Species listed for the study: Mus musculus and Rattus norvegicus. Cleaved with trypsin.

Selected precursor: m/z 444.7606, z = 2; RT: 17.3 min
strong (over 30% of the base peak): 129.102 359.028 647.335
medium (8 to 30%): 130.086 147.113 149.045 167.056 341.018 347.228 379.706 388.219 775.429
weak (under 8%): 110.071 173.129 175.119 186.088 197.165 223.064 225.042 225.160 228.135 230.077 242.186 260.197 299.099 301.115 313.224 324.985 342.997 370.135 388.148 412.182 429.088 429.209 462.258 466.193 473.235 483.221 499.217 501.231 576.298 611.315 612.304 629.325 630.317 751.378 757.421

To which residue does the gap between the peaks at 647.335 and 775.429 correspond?
gap=128.094; residue=lysine (K); residue mass=128.095

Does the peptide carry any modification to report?
No modification to report.

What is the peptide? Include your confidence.
LKANDSLK
Est. probability: 0.99

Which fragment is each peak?
129.102 → y1-H2O
130.086 → y1-NH3
147.113 → y1
225.160 → b2-NH3
242.186 → b2
260.197 → y2
301.115 → internal AND
313.224 → b3
347.228 → y3
379.706 → y7-NH3(2+)
388.148 → internal ANDS
388.219 → y7(2+)
429.209 → internal KAND
462.258 → y4
576.298 → y5
611.315 → b6-H2O
612.304 → b6-NH3
629.325 → b6
647.335 → y6
757.421 → y7-H2O
775.429 → y7

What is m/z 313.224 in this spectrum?
Peak m/z 313.224 -> b3: the first 3 residues (LKA), charge 1+.

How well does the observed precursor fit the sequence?
The mass error is -1.1 ppm, as the calculated m/z is 444.7611.

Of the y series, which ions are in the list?
y1, y2, y3, y4, y5, y6 and y7.

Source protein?
Receptor-type tyrosine-protein phosphatase S (Ptprs, B0V2N1, Mus musculus), residues 1344 to 1351; it is shared, with other genes numbering 3.